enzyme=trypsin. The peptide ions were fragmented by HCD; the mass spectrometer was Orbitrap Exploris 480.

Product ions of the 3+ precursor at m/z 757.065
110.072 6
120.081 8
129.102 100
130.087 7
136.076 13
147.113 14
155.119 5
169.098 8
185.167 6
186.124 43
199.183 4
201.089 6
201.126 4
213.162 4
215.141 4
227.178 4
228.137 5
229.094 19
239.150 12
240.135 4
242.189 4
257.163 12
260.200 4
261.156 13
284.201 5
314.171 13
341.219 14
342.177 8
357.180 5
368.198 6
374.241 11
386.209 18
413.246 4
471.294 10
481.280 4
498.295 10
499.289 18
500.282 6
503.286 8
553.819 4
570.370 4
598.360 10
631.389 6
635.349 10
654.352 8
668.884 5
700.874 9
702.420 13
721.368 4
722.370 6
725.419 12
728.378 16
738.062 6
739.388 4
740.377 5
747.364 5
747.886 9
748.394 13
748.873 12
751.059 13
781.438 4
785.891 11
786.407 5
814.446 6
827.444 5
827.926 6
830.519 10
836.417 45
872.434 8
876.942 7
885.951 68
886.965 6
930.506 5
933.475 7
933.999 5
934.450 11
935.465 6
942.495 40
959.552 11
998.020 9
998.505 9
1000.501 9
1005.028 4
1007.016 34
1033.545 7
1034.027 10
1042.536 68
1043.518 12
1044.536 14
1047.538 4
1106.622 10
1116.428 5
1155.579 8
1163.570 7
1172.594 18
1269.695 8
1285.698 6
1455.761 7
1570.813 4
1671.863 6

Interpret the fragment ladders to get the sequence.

The precursor has m/z 757.065 and charge 3+, which gives a neutral mass of 2268.173 Da.

y series, C-terminal end first, starting from the mass of water plus a proton (19.018):
y1 147.113: +128.095 = K
y2 261.156: +114.043 = N
y3 374.241: +113.085 = L/I
y4 503.286: +129.045 = E
y5 631.389: +128.103 = K
y6 702.420: +71.031 = A
y7 830.519: +128.099 = K
y8 959.552: +129.033 = E
y9 1106.622: +147.070 = F
y10 1269.695: +163.073 = Y
y ion 1455.761: +186.066 = possibly W, or A + D, or E + G
From the last y ion to the intact peptide (MH+): 813.42 = an unread stretch

Starting from a proton (1.007), the b series reads from the N-terminus:
b2 186.124: +185.117 = possibly G + K
b3 257.163: +71.039 = A
b4 386.209: +129.046 = E
b5 499.289: +113.080 = L/I
b6 598.360: +99.071 = V
b8 814.446: +216.086 = possibly C + L/I, or D + T, or E + S
b10 1000.501: +186.055 = possibly A + D, or E + G
b11 1163.570: +163.069 = Y

What the steps support is (185.117 Da)AELV(216.086 Da)(186.055 Da)YFEKAKELNK; they leave the rest open. L = Leu or Ile.

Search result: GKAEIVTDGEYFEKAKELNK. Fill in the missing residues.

GK accounts for the 185.117 gap (calc. 185.116).
TD accounts for the 216.086 gap (calc. 216.075).
GE accounts for the 186.055 gap (calc. 186.064).
Calculated mass 2268.164 Da; observed 2268.173 Da.

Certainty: secure
Fragment ions: 129.102 [y1-H2O]; 885.951 [y15++]; 1042.536 [y18++]; 836.417 [y14++]; 186.124 [b2]; 942.495 [y16++]; 1007.016 [y17++]; 386.209 [b4]; 499.289 [b5]; 728.378 [y12++]; 147.113 [y1]; 751.059 [precursor-H2O+++]; 314.171 [internal AEI]; 261.156 [y2]; 136.076 [imm Y]; 702.420 [y6]; 239.150 [b3-H2O]; 257.163 [b3]; 785.891 [y13++]; 374.241 [y3]; 959.552 [y8]; 1034.027 [y18-NH3++]; 598.360 [b6]; 1106.622 [y9]; 635.349 [y10++]; 471.294 [a5]; 830.519 [y7]; 998.505 [y17-NH3++]; 1000.501 [b10]; 998.020 [y17-H2O++]; 1269.695 [y10]; 503.286 [y4]; 120.081 [b3-H2O++]; 169.098 [b2-NH3]; 130.087 [y1-NH3]; 1455.761 [y12]; 1033.545 [y18-H2O++]; 876.942 [y15-H2O++]; 933.475 [y16-H2O++]; 1163.570 [b11]; 738.062 [y19+++]; 631.389 [y5]; 185.167 [internal IV-CO]; 368.198 [b4-H2O]; 814.446 [b8]; 201.089 [internal AE]; 1671.863 [y14]; 357.180 [internal ELN]; 933.999 [y16-NH3++]; 228.137 [internal LN]; 481.280 [b5-H2O]; 1005.028 [b18++]; 1570.813 [y13]; 201.126 [internal VT]; 553.819 [y9++]; 213.162 [internal IV]; 240.135 [b3-NH3]
Likely co-fragmented peptide: NNIQNYISEKYK, 2+, precursor 757.39. Ions: 229.094 [b2]; 342.177 [b3]; 654.352 [y5]; 1044.536 [y8]; 1172.594 [y9]